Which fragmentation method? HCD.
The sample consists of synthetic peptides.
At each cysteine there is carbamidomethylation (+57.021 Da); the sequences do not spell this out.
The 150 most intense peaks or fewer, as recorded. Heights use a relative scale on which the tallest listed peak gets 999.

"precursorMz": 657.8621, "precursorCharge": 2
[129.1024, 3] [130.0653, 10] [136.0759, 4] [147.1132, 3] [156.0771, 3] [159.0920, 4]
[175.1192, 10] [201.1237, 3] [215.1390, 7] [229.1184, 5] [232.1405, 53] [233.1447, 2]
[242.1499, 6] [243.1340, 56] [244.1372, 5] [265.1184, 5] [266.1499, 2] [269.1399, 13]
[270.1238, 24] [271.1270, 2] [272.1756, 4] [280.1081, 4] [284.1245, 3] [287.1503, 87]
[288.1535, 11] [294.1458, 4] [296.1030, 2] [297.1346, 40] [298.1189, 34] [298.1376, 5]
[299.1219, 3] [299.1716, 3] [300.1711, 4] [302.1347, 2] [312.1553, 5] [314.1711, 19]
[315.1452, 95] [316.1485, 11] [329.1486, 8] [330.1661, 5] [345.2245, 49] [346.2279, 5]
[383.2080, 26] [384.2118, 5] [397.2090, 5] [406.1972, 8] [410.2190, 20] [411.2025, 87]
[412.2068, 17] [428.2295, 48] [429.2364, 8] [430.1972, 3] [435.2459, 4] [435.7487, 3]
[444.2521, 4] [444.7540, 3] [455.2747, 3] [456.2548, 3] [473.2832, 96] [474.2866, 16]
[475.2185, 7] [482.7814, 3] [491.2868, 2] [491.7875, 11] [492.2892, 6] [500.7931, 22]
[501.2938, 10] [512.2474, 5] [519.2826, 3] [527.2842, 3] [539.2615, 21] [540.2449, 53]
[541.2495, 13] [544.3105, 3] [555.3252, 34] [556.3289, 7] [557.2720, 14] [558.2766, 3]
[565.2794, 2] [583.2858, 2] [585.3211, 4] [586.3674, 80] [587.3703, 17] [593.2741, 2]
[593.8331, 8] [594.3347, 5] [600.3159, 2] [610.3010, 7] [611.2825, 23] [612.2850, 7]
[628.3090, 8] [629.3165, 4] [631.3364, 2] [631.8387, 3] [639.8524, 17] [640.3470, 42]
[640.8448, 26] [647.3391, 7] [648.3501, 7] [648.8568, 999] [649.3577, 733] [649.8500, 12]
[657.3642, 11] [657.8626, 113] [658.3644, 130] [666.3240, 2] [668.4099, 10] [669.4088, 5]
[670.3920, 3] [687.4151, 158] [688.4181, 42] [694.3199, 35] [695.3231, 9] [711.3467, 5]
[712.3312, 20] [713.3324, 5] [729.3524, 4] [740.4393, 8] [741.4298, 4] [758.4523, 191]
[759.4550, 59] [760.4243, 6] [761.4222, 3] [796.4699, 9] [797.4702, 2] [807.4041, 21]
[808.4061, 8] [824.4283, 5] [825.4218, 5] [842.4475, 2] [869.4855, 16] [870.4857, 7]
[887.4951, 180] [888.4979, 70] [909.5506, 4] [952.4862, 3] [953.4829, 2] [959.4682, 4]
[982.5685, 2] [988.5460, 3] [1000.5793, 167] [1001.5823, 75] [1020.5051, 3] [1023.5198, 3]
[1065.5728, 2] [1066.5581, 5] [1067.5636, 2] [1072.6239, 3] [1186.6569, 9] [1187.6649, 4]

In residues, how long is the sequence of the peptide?
Number of residues: 11.

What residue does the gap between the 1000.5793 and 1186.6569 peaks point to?
Peak-to-peak difference 186.0776; matches tryptophan (W), residue mass 186.0793.

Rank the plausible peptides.
1) QWLEATIQLGR - 99%

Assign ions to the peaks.
159.0920 → immonium W
175.1192 → y1
215.1390 → internal TI
232.1405 → y2
233.1447 → y2 isotope
242.1499 → internal IQ
243.1340 → internal LE
244.1372 → internal LE isotope
272.1756 → internal WL-28
284.1245 → internal EAT-18
287.1503 → a2
288.1535 → a2 isotope
297.1346 → b2-18
298.1189 → b2-17
298.1376 → b2-18 isotope
299.1219 → b2-17 isotope
299.1716 → internal QLG
300.1711 → internal WL
302.1347 → internal EAT
314.1711 → internal LEA
315.1452 → b2
316.1485 → b2 isotope
345.2245 → y3
346.2279 → y3 isotope
410.2190 → b3-18
411.2025 → b3-17
412.2068 → b3-17 isotope
428.2295 → b3
429.2364 → b3 isotope
435.2459 → y8-18^2
435.7487 → y8-18^2 isotope
444.2521 → y8^2
444.7540 → y8^2 isotope
455.2747 → y4-18
456.2548 → y4-17
473.2832 → y4
474.2866 → y4 isotope
491.7875 → y9-18^2
492.2892 → y9-18^2 isotope
500.7931 → y9^2
501.2938 → y9^2 isotope
539.2615 → b4-18
540.2449 → b4-17
541.2495 → b4-17 isotope
557.2720 → b4
558.2766 → b4 isotope
585.3211 → y10-17^2
586.3674 → y5
587.3703 → y5 isotope
593.8331 → y10^2
594.3347 → y10^2 isotope
600.3159 → a5
610.3010 → b5-18
611.2825 → b5-17
612.2850 → b5-17 isotope
628.3090 → b5
629.3165 → b5 isotope
648.8568 → parent-18^2
649.3577 → parent-18^2 isotope
657.8626 → parent^2
658.3644 → parent^2 isotope
670.3920 → y6-17
687.4151 → y6
688.4181 → y6 isotope
711.3467 → b6-18
712.3312 → b6-17
713.3324 → b6-17 isotope
729.3524 → b6
740.4393 → y7-18
741.4298 → y7-17
758.4523 → y7
759.4550 → y7 isotope
824.4283 → b7-18
825.4218 → b7-17
842.4475 → b7
869.4855 → y8-18
870.4857 → y8-18 isotope
887.4951 → y8
888.4979 → y8 isotope
952.4862 → b8-18
953.4829 → b8-18 isotope
982.5685 → y9-18
1000.5793 → y9
1001.5823 → y9 isotope
1065.5728 → b9-18
1066.5581 → b9-17
1067.5636 → b9-17 isotope
1186.6569 → y10
1187.6649 → y10 isotope